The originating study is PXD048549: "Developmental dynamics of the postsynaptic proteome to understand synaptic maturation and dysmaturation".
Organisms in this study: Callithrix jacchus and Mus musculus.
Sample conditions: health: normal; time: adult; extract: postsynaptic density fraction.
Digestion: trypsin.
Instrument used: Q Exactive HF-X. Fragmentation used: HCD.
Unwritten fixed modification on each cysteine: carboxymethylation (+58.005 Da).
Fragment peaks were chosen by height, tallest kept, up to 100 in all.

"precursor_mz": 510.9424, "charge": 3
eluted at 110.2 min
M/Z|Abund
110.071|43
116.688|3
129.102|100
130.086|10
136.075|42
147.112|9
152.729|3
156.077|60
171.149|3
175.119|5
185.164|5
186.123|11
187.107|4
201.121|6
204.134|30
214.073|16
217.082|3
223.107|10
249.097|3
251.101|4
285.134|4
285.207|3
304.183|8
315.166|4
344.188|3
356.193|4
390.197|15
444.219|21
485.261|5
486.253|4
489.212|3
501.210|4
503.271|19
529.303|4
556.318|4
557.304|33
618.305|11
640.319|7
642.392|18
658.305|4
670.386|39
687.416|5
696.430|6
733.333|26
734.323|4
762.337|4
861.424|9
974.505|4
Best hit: GRTELLKDDIGEGK
Confidence: confident, 99%
PTMs: none; Chemical formula: C64H111N19O24; Monoisotopic mass: 1529.8049 Da; Precursor mass error: +0.3 ppm; Bond coverage: 8 of 13; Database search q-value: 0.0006; Source protein: Myelin-oligodendrocyte glycoprotein (MOG, Q29ZQ1); Taxon: Callithrix jacchus; Order taken from the database: G1-E4, D9-I10, G11-E12
Annotated peaks: y1-18 (129.10); y1-17 (130.09); y1 (147.11); y2-18 (186.12); y2-17 (187.11); y2 (204.13); y3-18 (315.17); y4 (390.20); b4 (444.22); y5-17 (486.25); b5 (557.30); y6 (618.31); a6 (642.39); b6 (670.39); y7 (733.33); y8 (861.42); y9 (974.51)